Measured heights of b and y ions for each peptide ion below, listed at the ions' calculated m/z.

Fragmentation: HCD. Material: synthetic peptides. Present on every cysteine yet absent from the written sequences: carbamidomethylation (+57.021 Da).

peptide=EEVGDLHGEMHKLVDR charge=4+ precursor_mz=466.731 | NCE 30
1084.557 <3%> [y9]
767.452 <3%> [y6]
753.878 <11%> [y13 2+]
725.367 <4%> [y12 2+]
667.854 <6%> [y11 2+]
630.393 <17%> [y5]
611.311 <33%> [y10 2+]
542.782 <40%> [y9 2+]
535.944 <31%> [y14 3+]
502.921 <100%> [y13 3+]
502.298 <38%> [y4]
483.914 <8%> [y12 3+]
449.750 <8%> [y7 2+]
445.571 <24%> [y11 3+]
419.190 <5%> [b8 2+]
407.877 <24%> [y10 3+]
389.214 <10%> [y3]
384.230 <6%> [y6 2+]
315.700 <9%> [y5 2+]
290.146 <2%> [y2]
259.092 <4%> [b2]
175.119 <18%> [y1]

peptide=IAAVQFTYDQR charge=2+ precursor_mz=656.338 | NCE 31
1198.585 <15%> [y10]
1127.548 <30%> [y9]
1056.511 <24%> [y8]
957.442 <100%> [y7]
829.384 <85%> [y6]
682.315 <43%> [y5]
581.268 <19%> [y4]
418.204 <5%> [y3]
355.234 <5%> [b4]
303.178 <68%> [y2]
256.166 <80%> [b3]
185.128 <57%> [b2]
175.119 <17%> [y1]

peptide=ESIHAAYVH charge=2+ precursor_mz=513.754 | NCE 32
772.362 <10%> [b7]
697.342 <11%> [y6]
609.299 <13%> [b6]
560.283 <16%> [y5]
538.262 <6%> [b5]
489.246 <8%> [y4]
467.225 <6%> [b4]
418.208 <3%> [y3]
405.716 <3%> [y7 2+]
349.174 <22%> [y6 2+]
255.145 <9%> [y2]
217.082 <7%> [b2]
156.077 <100%> [y1]

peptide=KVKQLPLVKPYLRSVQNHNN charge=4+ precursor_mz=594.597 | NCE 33
1341.666 <6%> [y11]
996.609 <6%> [b17 2+]
906.614 <16%> [b8]
889.987 <22%> [y15 2+]
807.545 <9%> [b7]
784.918 <16%> [y13 2+]
735.384 <22%> [y12 2+]
716.739 <16%> [y18 3+]
671.337 <100%> [y11 2+]
664.742 <6%> [b17 3+]
631.355 <6%> [y16 3+]
622.810 <3%> [y10 2+]
597.408 <16%> [b5]
593.660 <12%> [y15 3+]
541.279 <9%> [y9 2+]
517.858 <6%> [b9 2+]
490.592 <6%> [y12 3+]
484.324 <3%> [b4]
453.810 <6%> [b8 2+]
447.893 <6%> [y11 3+]
404.276 <9%> [b7 2+]
384.163 <12%> [y3]
356.266 <3%> [b3]
347.734 <9%> [b6 2+]
299.208 <6%> [b5 2+]
247.104 <25%> [y2]
228.171 <37%> [b2]
133.061 <75%> [y1]

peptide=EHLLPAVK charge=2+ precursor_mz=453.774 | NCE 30
760.435 <4%> [b7]
661.367 <15%> [b6]
640.439 <59%> [y6]
527.355 <44%> [y5]
493.277 <24%> [b4]
414.271 <100%> [y4]
389.253 <46%> [y7 2+]
380.193 <44%> [b3]
317.218 <6%> [y3]
295.668 <3%> [b5 2+]
267.109 <63%> [b2]
246.181 <24%> [y2]
147.113 <50%> [y1]

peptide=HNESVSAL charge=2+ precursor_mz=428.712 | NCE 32
725.321 <14%> [b7]
654.284 <23%> [b6]
567.252 <22%> [b5]
468.184 <57%> [b4]
381.152 <28%> [b3]
327.646 <5%> [b6 2+]
290.171 <2%> [y3]
284.130 <1%> [b5 2+]
252.109 <54%> [b2]
234.596 <3%> [b4 2+]
203.139 <37%> [y2]
132.102 <100%> [y1]

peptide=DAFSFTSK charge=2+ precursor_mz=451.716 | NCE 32
787.398 <3%> [y7]
716.361 <73%> [y6]
569.293 <100%> [y5]
482.261 <33%> [y4]
358.684 <4%> [y6 2+]
335.193 <44%> [y3]
334.140 <4%> [b3]
234.145 <38%> [y2]
187.071 <35%> [b2]
147.113 <12%> [y1]

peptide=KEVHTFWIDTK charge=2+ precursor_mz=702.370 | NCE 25
1275.637 <9%> [y10]
1257.626 <8%> [b10]
1156.579 <68%> [b9]
1146.594 <21%> [y9]
1047.526 <26%> [y8]
1041.552 <17%> [b8]
928.468 <9%> [b7]
910.467 <23%> [y7]
809.419 <11%> [y6]
742.388 <10%> [b6]
662.351 <13%> [y5]
638.322 <22%> [y10 2+]
629.317 <15%> [b10 2+]
595.320 <4%> [b5]
578.793 <4%> [b9 2+]
573.801 <11%> [y9 2+]
524.267 <2%> [y8 2+]
521.279 <8%> [b8 2+]
494.272 <16%> [b4]
476.271 <9%> [y4]
464.737 <3%> [b7 2+]
363.187 <17%> [y3]
357.213 <14%> [b3]
258.145 <11%> [b2]
248.160 <100%> [y2]
147.113 <24%> [y1]

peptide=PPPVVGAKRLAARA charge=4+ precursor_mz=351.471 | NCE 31
604.883 <66%> [y12 2+]
556.357 <27%> [y11 2+]
506.822 <55%> [y10 2+]
501.314 <10%> [y5]
457.288 <100%> [y9 2+]
435.942 <25%> [y13 3+]
428.777 <14%> [y8 2+]
403.591 <25%> [y12 3+]
393.259 <13%> [y7 2+]
391.234 <41%> [b4]
388.230 <7%> [y4]
338.217 <2%> [y10 3+]
329.211 <2%> [y6 2+]
317.193 <3%> [y3]
305.195 <5%> [y9 3+]
292.166 <3%> [b3]
286.187 <2%> [y8 3+]
246.156 <1%> [y2]
195.113 <9%> [b2]

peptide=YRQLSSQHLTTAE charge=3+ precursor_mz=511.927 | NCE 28
1000.496 <4%> [b8]
863.437 <6%> [b7]
693.860 <32%> [b12 2+]
685.855 <9%> [y12 2+]
658.341 <40%> [b11 2+]
648.346 <2%> [b5]
607.817 <35%> [b10 2+]
561.314 <2%> [b4]
557.294 <39%> [b9 2+]
500.752 <37%> [b8 2+]
448.230 <2%> [b3]
324.677 <2%> [b5 2+]
320.145 <1%> [y3]
219.098 <20%> [y2]
148.060 <100%> [y1]

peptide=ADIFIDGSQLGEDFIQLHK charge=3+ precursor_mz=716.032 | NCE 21
1199.642 <1%> [y10]
1086.558 <4%> [y9]
1038.026 <2%> [y18 2+]
980.512 <9%> [y17 2+]
923.970 <100%> [y16 2+]
900.494 <2%> [y7]
850.436 <100%> [y15 2+]
793.894 <100%> [y14 2+]
736.381 <27%> [y13 2+]
707.870 <5%> [y12 2+]
675.335 <4%> [b6]
664.354 <2%> [y11 2+]
600.325 <2%> [y10 2+]
560.308 <14%> [b5]
543.783 <1%> [y9 2+]
525.314 <2%> [y4]
447.224 <25%> [b4]
397.256 <1%> [y3]
300.155 <38%> [b3]
284.172 <2%> [y2]
187.071 <6%> [b2]

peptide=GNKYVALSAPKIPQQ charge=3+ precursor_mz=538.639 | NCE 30
1242.720 <4%> [b12]
1129.636 <4%> [b11]
904.489 <10%> [b9]
868.489 <15%> [y8]
833.452 <15%> [b8]
781.457 <9%> [y7]
746.420 <23%> [b7]
734.420 <18%> [b14 2+]
710.420 <95%> [y6]
670.390 <7%> [b13 2+]
633.336 <50%> [b6]
621.864 <23%> [b12 2+]
613.367 <10%> [y5]
562.298 <16%> [b5]
485.272 <12%> [y4]
463.230 <9%> [b4]
417.229 <8%> [b8 2+]
391.232 <4%> [y7 2+]
373.713 <3%> [b7 2+]
372.188 <91%> [y3]
355.713 <54%> [y6 2+]
300.167 <8%> [b3]
275.135 <5%> [y2]
172.072 <3%> [b2]
147.076 <100%> [y1]

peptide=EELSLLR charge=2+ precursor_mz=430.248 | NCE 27
730.446 <3%> [y6]
601.403 <55%> [y5]
488.319 <100%> [y4]
401.287 <35%> [y3]
301.205 <7%> [y5 2+]
288.203 <29%> [y2]
259.092 <13%> [b2]
244.663 <1%> [y4 2+]
175.119 <15%> [y1]

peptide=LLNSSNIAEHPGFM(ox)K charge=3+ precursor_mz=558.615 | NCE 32
1333.620 <3%> [y12]
1246.589 <11%> [y11]
1159.556 <15%> [y10]
1045.514 <19%> [y9]
932.429 <76%> [y8]
861.392 <21%> [y7]
780.877 <22%> [y14 2+]
732.350 <29%> [y6]
724.335 <99%> [y13 2+]
667.314 <49%> [y12 2+]
629.325 <4%> [b6]
623.798 <34%> [y11 2+]
595.291 <100%> [y5]
580.282 <23%> [y10 2+]
523.260 <9%> [y9 2+]
498.238 <16%> [y4]
466.718 <13%> [y8 2+]
441.217 <3%> [y3]
431.200 <2%> [y7 2+]
428.250 <2%> [b4]
366.679 <5%> [y6 2+]
341.218 <10%> [b3]
298.149 <3%> [y5 2+]
294.148 <11%> [y2]
227.175 <64%> [b2]
147.113 <13%> [y1]